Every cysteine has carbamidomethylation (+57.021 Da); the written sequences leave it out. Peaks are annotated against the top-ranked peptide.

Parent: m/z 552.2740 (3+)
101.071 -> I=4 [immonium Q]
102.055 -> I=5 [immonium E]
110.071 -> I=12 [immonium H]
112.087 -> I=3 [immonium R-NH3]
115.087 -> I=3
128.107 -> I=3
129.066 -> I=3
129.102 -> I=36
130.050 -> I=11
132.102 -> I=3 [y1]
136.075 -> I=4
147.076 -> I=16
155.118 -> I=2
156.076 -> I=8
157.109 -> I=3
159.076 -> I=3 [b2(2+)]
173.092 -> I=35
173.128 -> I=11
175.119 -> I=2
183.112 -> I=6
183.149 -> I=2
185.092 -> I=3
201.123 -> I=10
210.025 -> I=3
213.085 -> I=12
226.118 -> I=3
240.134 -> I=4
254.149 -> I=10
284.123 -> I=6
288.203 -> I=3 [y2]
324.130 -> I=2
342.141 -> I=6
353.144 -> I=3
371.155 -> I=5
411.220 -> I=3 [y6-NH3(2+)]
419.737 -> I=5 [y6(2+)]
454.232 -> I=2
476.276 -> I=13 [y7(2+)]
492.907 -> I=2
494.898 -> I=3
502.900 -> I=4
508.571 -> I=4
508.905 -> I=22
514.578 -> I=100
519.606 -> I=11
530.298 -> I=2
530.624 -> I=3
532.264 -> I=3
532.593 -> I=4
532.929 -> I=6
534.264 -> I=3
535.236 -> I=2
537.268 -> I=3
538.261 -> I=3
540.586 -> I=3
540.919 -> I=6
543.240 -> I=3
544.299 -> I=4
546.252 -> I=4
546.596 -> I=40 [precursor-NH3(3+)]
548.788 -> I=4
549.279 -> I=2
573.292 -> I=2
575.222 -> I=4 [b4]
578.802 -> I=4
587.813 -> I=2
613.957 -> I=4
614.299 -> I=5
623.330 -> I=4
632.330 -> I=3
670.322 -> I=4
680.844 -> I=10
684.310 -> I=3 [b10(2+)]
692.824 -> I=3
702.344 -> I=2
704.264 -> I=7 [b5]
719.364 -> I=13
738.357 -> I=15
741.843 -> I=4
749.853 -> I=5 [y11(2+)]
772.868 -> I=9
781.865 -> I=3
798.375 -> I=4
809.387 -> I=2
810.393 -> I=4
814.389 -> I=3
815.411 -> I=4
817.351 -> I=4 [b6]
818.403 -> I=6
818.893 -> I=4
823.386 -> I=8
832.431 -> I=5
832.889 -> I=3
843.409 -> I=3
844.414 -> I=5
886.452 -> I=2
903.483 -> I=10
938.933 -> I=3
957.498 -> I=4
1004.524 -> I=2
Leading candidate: RCEEELHRQERL
P(correct): 99%
PTMs: only the fixed ones
Calculated monoisotopic mass: 1653.8005 Da
Intensity explained: 17%
Backbone bonds with an ion: 7 of 11
Protein's organism: Homo sapiens

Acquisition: The sample analysed here came from Homo sapiens. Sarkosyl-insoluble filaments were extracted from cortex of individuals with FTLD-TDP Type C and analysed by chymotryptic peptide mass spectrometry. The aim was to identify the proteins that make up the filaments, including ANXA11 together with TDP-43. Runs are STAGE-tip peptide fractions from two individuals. The sample: material: prefrontal cortex, sarkosyl-insoluble filament extract; clinical group: FTLD-TDP type C; extract: sarkosyl-insoluble, chymotrypsin digest; fraction: 1. Protease for the digest: chymotrypsin. Mass spectrometer: Q Exactive Plus. Fragmentation method: HCD.